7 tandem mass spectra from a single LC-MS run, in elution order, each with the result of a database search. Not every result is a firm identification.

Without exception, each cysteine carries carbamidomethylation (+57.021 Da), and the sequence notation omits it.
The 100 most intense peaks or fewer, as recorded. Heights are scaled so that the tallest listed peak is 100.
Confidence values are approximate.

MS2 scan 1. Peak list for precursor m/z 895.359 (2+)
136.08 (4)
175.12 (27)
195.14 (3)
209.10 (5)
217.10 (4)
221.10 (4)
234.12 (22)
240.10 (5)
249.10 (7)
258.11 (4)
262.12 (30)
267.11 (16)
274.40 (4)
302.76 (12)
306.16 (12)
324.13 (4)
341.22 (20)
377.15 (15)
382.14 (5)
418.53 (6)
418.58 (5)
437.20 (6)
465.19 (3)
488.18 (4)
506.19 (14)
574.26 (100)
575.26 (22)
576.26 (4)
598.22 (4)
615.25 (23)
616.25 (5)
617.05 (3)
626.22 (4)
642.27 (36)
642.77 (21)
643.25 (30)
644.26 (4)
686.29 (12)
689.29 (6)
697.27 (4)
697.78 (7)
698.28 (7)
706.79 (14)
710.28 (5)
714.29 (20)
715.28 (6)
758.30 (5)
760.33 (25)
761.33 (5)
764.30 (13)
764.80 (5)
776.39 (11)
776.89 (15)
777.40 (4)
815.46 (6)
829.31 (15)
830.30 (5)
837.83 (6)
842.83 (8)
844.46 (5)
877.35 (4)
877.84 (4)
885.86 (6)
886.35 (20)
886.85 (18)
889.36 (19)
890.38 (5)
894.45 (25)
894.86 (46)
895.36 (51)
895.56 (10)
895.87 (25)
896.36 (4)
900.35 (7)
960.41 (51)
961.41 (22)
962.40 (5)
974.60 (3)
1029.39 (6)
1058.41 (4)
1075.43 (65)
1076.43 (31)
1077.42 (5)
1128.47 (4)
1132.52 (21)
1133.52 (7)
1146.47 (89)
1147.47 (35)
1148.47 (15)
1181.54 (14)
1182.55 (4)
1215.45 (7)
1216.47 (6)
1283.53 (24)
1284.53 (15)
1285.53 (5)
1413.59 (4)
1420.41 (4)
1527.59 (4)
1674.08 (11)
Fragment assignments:
574.26	y4
1146.47	y10
1075.43	y9
960.41	y8
895.36	p(2+) M+1
894.86	p(2+)
642.27	y11(2+)
1147.47	y10 M+1
1076.43	y9 M+1
643.25	b5
262.12	b2
175.12	y1
895.87	p(2+) M+2
760.33	y6
1283.53	y11
234.12	a2
961.41	y8 M+1
575.26	y4 M+1
642.77	y11(2+) M+1
714.29	b6
886.35	p-17(2+)
889.36	y7
886.85	p-17(2+) M+1
267.11	internal EH
829.31	b7
1148.47	y10 M+2
1284.53	y11 M+1
377.15	b3
506.19	b4
706.79	y12(2+)
764.30	y13(2+)
306.16	y2
686.29	a6
1215.45	b11
698.28	y12-17(2+)
697.78	y12-18(2+)
900.35	b8
249.10	internal EH-18
437.20	y3
885.86	p-18(2+)
837.83	y14(2+)
1029.39	b9
689.29	y5
209.10	internal HA
1285.53	y11 M+2
761.33	y6 M+1
382.14	internal DEH
764.80	y13(2+) M+1
1058.41	y9-17
576.26	y4 M+2
896.36	p(2+) M+3
324.13	internal HAD
1527.59	y13
626.22	b5-17
644.26	b5 M+1
488.18	b4-18
258.11	internal ADA
Assignment: NFDEHADAEADHMMR at M+1
Confidence in the match: 99%
Mods: none
Explained intensity: 78%
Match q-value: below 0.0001
Species: Drosophila melanogaster

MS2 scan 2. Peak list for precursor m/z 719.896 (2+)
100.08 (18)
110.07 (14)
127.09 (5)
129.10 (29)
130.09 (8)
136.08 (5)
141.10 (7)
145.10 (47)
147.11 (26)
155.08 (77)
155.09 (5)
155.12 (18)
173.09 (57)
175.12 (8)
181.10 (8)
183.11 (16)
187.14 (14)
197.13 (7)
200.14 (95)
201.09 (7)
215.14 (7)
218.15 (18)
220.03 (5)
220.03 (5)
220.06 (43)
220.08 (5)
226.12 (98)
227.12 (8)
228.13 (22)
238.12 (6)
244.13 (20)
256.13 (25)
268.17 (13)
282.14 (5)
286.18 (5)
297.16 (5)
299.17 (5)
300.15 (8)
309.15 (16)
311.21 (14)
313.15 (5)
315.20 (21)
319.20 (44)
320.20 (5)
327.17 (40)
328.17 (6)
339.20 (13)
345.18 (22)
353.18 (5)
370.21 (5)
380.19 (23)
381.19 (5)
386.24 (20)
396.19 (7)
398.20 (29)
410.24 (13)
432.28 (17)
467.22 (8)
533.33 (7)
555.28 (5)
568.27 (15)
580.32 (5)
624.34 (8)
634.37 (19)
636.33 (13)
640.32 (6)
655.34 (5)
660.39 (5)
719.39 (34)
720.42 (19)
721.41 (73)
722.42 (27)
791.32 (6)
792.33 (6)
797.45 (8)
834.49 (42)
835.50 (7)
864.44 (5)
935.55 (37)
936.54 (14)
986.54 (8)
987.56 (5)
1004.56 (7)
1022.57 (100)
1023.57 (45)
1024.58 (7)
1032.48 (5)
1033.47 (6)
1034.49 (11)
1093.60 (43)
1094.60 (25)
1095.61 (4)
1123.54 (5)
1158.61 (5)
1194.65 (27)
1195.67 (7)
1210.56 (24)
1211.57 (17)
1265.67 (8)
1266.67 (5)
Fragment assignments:
1022.57	y10
226.12	b3-18
200.14	y2-18
155.08	b2-18
173.09	b2
145.10	a2
1023.57	y10 M+1
319.20	y3
1093.60	y11
834.49	y8
327.17	b4-18
935.55	y9
719.39	p(2+)
129.10	y1-18
398.20	b5-18
1194.65	y12
147.11	y1
1094.60	y11 M+1
345.18	b4
244.13	b3
634.37	y6
218.15	y2
432.28	y4
187.14	internal TL-28
268.17	internal ITA-18
227.12	b3-18 M+1
130.09	y1-17
624.34	y13-18(2+)
835.50	y8 M+1
215.14	internal TL
1024.58	y10 M+2
197.13	internal TL-18
1004.56	y10-18
533.33	y5
328.17	b4-18 M+1
320.20	y3 M+1
286.18	internal ITA
1095.61	y11 M+2
Assignment: ATATASTLSTTITAK at M+1
Confidence in the match: 99%
Mods: none
Explained intensity: 61%
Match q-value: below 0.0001
Species: Drosophila melanogaster

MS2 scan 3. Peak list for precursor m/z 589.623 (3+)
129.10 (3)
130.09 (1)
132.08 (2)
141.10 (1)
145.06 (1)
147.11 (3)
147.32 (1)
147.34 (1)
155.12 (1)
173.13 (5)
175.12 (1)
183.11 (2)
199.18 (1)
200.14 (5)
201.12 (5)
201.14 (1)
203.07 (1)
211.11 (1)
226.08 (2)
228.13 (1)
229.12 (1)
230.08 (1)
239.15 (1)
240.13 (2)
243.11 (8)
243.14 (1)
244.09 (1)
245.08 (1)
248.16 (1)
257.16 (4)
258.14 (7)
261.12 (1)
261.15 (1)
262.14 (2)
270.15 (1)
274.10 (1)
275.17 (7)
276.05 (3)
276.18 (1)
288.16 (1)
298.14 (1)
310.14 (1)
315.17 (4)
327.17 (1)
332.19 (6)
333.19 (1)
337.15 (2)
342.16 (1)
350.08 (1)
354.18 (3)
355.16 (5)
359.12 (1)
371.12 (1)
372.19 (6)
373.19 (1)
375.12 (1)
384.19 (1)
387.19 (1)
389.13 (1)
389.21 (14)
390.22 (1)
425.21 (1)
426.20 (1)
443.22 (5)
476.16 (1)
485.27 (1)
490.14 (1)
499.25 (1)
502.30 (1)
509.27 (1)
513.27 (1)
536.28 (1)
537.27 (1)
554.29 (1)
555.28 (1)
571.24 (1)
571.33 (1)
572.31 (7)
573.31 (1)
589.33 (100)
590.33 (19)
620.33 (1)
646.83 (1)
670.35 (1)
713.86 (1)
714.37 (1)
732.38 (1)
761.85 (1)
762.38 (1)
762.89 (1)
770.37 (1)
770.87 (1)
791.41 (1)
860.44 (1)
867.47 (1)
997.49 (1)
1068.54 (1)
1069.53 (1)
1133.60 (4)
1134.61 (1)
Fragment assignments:
200.14	a2
129.10	y1-18
147.11	y1
262.14	y2
130.09	y1-17
770.37	b7
997.49	y8
228.13	b2
1068.54	y9
499.25	y8(2+)
860.44	y7
211.11	b2-17
201.14	a2 M+1
646.83	y11-18(2+)
732.38	y6
1069.53	y9 M+1
Assignment: NLNDEIAHQDELIN[Deamidated]K
Confidence in the match: 80%

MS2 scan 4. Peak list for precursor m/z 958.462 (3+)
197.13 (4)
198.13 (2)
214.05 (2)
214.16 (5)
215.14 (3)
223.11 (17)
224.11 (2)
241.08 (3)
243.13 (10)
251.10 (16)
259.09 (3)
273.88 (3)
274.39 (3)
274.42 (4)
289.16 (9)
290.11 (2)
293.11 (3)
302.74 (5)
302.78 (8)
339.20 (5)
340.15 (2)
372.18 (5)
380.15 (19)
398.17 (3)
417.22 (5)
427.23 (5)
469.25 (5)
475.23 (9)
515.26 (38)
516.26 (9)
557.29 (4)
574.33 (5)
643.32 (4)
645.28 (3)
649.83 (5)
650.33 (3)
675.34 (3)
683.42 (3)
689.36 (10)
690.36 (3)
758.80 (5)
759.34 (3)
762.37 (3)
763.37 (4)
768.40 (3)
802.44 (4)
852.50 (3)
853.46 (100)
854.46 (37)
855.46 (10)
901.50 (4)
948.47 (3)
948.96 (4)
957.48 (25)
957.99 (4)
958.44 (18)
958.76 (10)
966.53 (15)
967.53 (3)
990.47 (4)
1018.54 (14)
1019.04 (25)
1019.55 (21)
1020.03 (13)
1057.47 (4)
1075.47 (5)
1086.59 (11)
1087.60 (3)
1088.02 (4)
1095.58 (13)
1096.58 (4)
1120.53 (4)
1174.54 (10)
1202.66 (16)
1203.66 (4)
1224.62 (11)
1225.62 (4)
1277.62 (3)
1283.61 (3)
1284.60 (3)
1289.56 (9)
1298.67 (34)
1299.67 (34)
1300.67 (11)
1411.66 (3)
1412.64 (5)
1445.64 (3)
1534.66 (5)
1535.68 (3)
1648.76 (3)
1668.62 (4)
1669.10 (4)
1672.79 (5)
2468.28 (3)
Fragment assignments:
853.46	y7
515.26	y4
854.46	y7 M+1
380.15	b3
966.53	y8
1095.58	y9
1224.62	y10
855.46	y7 M+2
243.13	internal EI
1174.54	b10
289.16	y2
516.26	y4 M+1
1289.56	b11
427.23	y7(2+)
1534.66	b14
1075.47	b9
339.20	internal PLQ
643.32	y5
1225.62	y10 M+1
1057.47	b9-18
1096.58	y9 M+1
1283.61	b23-17(2+)
215.14	internal EI-28
967.53	y8 M+1
759.34	b6
645.28	b11(2+)
241.08	internal EE-18
259.09	internal EE
293.11	internal YE
Assignment: TDYEIHTSQVDSSALEELPLQPENR at M+2
Confidence in the match: 99%
Mods: none
Explained intensity: 43%
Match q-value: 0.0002

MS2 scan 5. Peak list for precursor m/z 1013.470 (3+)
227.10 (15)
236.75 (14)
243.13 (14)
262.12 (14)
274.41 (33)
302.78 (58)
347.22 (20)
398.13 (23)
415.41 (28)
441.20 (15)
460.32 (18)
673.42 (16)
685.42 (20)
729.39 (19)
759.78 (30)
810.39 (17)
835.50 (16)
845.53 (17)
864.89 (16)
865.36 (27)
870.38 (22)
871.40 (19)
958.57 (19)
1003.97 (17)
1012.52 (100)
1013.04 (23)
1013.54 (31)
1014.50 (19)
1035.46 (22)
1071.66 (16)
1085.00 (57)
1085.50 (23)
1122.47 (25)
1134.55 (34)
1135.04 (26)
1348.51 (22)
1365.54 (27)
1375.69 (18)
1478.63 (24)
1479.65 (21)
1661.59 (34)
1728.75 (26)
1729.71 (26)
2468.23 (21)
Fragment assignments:
1085.00	y18(2+)
1134.55	y19(2+)
1365.54	y11
1728.75	y14
1122.47	y9
1478.63	y12
1085.50	y18(2+) M+1
1348.51	y11-17
870.38	y7
1035.46	y17(2+)
864.89	y14(2+)
Assignment: TVSDFGYVVLDISYLQDHDSGEYVCR at M+1
Confidence in the match: 90%
Mods: only the fixed ones
Explained intensity: 27%
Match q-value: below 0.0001
Species: Drosophila melanogaster

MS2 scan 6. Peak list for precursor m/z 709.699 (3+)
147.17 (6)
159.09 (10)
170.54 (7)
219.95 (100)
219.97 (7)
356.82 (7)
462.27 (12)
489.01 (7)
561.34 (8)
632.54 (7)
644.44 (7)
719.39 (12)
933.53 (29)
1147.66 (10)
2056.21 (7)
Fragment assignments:
462.27	y4
1147.66	y10-17
561.34	y5
Assignment: GESGLFQNELTFEIVSSLR at M+1
Confidence in the match: 60%

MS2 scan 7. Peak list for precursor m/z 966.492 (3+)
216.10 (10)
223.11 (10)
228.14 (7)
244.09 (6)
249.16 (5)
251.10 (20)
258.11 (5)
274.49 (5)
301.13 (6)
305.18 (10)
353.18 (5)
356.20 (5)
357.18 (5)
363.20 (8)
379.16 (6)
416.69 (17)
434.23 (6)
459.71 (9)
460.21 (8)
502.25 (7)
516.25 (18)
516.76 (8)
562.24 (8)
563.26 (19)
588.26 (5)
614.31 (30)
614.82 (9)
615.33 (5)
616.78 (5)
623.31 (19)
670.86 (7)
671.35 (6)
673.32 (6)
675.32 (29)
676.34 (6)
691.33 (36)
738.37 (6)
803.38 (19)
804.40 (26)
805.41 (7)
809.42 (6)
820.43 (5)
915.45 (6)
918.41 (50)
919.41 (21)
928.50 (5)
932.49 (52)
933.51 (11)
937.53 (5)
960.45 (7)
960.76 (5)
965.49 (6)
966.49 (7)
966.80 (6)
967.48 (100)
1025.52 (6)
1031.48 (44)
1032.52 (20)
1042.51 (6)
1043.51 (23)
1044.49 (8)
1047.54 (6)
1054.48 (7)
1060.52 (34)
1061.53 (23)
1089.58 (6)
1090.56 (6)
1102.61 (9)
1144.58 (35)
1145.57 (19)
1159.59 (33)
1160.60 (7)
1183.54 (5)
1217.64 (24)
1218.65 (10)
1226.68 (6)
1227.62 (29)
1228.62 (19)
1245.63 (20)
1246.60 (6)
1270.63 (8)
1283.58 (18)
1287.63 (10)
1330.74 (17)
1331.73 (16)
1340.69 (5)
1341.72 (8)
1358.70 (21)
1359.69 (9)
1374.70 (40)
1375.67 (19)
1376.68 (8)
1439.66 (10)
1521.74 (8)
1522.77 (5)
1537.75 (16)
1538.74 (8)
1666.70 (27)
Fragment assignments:
918.41	b7
1031.48	b8
1374.70	y12
691.33	y6
1144.58	b9
1060.52	y9
1159.59	y10
614.31	b10-18(2+)
675.32	b5
1227.62	b10-18
804.40	y7
1217.64	a10
1043.51	y9-17
1061.53	y9 M+1
919.41	b7 M+1
1358.70	b11
251.10	internal YS
1245.63	b10
563.26	y5
803.38	b6
1228.62	b10-18 M+1
623.31	b10(2+)
516.25	b8(2+)
1537.75	y13
1287.63	y11
216.10	internal SQ
223.11	internal YS-28
305.18	y3
459.71	b7(2+)
614.82	b10-18(2+) M+1
562.24	b4
1270.63	y11-17
460.21	b7(2+) M+1
516.76	b8(2+) M+1
1160.60	y10 M+1
228.14	internal QV
670.86	b11-18(2+)
805.41	y7 M+1
244.09	internal QD
434.23	y4
301.13	b2
1042.51	y9-18
915.45	y8-17
673.32	y6-18
671.35	b11-17(2+)
379.16	internal YSQ
1340.69	b11-18
357.18	internal LQD
258.11	internal QE
Assignment: HYNFLQDLITLYSQVQQIQEESAK at M+2
Confidence in the match: 98%
Mods: none
Explained intensity: 60%
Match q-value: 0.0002

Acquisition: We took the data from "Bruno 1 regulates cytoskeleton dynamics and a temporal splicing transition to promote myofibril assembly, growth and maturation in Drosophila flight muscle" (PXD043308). Derived from Drosophila melanogaster. Conditions of this sample: material: flight muscle. The sample was digested using trypsin. Spectra from Q Exactive HF, fragmentation method HCD.